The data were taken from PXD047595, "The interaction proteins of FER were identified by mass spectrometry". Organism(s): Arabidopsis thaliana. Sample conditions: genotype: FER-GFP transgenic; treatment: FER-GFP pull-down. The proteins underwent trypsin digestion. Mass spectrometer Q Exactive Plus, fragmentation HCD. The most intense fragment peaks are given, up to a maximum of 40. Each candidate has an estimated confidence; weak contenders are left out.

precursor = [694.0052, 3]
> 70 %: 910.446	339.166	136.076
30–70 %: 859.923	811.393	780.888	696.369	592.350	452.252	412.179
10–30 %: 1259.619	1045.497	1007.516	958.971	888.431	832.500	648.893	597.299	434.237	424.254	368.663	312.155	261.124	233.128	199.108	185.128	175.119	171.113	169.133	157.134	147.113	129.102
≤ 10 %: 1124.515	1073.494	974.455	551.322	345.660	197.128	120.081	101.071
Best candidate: no reliable match
Measured neutral mass: 2078.994 Da